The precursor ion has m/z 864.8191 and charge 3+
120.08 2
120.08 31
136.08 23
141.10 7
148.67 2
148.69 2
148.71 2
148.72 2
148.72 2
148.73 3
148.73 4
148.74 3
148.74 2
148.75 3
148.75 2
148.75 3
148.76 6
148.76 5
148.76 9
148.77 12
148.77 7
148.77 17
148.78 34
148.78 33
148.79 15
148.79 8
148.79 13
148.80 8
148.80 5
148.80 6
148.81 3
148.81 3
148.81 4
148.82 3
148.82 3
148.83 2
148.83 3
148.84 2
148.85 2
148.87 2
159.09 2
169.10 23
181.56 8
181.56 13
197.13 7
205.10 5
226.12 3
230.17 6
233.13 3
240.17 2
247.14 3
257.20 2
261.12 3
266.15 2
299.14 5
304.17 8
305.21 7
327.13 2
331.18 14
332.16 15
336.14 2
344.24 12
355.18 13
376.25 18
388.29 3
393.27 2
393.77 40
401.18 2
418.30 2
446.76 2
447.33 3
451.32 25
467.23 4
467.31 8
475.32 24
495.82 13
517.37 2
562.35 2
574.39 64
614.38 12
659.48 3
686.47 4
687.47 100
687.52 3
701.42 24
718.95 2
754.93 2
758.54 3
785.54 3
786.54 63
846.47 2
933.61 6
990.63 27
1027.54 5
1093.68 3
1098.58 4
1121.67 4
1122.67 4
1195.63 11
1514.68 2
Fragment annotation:
120.08: F immonium
136.08: Y immonium
141.10: int(PA-CO)
169.10: int(PA)
205.10: int(FG)
233.13: int(YP-CO)
247.14: int(VF)
261.12: int(YP)
299.14: int(YY-CO)
304.17: int(VFG)
305.21: tag ion
327.13: int(YY)
332.16: int(YPA)
336.14: int(FGM)
376.25: b1
447.33: a2
451.32: y1
475.32: b2
574.39: b3
614.38: y2
659.48: a4
687.47: b4
701.42: y3
758.54: a5
786.54: b5
846.47: y4-H2O
933.61: b6
990.63: b7
1027.54: y5
1093.68: a8
1098.58: y6
1121.67: b8
1122.67: b8 M+1
1195.63: y7
Peptide: [TMTpro]-AVVLVFGMLYPAYYSYK[TMTpro] (99%)
PTMs: a TMTpro tag on the N-terminus and a TMTpro tag on K17 | Theoretical neutral mass: 2591.4359 Da | Backbone bonds with an ion: 14 of 16 | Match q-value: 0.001 | Source protein: Receptor expression-enhancing protein 3 (REEP3, Q6NUK4) | Protein positions: 9-25

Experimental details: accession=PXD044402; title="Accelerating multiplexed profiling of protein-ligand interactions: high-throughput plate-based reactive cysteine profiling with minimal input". organism=Homo sapiens. Recorded for this sample: strain: HEK293T; material: cell lysate; extract: DBIA-labelled cysteine peptides, streptavidin enrichment. The enzyme used for digestion was trypsin. Spectra were recorded on Orbitrap Eclipse using HCD fragmentation.